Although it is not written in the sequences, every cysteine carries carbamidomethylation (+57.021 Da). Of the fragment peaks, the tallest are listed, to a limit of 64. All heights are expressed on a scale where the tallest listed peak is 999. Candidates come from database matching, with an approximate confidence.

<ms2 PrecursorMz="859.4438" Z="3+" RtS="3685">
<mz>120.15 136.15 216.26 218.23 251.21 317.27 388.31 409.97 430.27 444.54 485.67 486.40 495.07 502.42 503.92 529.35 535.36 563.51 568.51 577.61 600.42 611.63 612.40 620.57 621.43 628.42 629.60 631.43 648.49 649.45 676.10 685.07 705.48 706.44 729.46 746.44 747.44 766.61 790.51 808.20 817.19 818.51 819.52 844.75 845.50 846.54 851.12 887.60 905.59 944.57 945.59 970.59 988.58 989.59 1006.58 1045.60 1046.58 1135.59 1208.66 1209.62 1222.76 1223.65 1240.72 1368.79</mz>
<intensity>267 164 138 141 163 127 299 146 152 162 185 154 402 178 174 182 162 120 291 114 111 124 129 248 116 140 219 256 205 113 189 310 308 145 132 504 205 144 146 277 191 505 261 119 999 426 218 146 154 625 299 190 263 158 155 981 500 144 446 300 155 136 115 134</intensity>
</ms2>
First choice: IHHFLGISTFSQYTVVDENAVAK
Reliability: 99%
Mods: none; Chemical formula: C118H178N30O35; Calculated monoisotopic mass: 2575.3071 Da; Matched intensity: 75%; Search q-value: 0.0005; Protein: Alcohol dehydrogenase 1A (ADH1A, P07327); Residues: 138-160; Termini: one end was not made by the enzyme
Labelled peaks:
m/z 218.23: y2
m/z 317.27: y3
m/z 502.42: y5
m/z 631.43: y6
m/z 746.44: y7
m/z 845.50: y8
m/z 944.57: y9
m/z 1045.60: y10
m/z 1208.66: y11
m/z 251.21: b2
m/z 535.36: b4
m/z 648.49: b5
m/z 705.48: b6
m/z 818.51: b7
m/z 409.97: b7 2+
m/z 905.59: b8
m/z 1006.58: b9
m/z 503.92: b9 2+
m/z 577.61: b10 2+
m/z 1240.72: b11
m/z 1368.79: b12
m/z 685.07: b12 2+
m/z 766.61: b13 2+
m/z 817.19: b14 2+
m/z 887.60: b8-H2O
m/z 988.58: b9-H2O
m/z 1135.59: b10-H2O
m/z 676.10: b12-H2O 2+
m/z 808.20: b14-H2O 2+
m/z 790.51: a7
m/z 388.31: y4 or b3
m/z 120.15: Imm-F
m/z 136.15: Imm-Y
m/z 649.45: b5 13C
m/z 706.44: b6 13C
m/z 747.44: y7 13C
m/z 819.52: b7 13C
m/z 846.54: y8 13C
m/z 945.59: y9 13C
m/z 989.59: b9-H2O 13C
m/z 1046.58: y10 13C
m/z 1209.62: y11 13C

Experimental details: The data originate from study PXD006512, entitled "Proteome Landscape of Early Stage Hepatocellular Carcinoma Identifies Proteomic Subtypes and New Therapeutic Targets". Organism of origin: Homo sapiens. Proteomic profiling of tumor and paired non-tumor liver tissues from patients with early-stage hepatocellular carcinoma, used to define proteomic subtypes with different clinical outcomes and candidate therapeutic targets. Each sample was pre-fractionated and analysed label-free. Protease used: trypsin. The spectra come from Orbitrap Fusion, and fragmentation was by HCD. Fragments were measured at unit resolution, so match them within 0.5 m/z.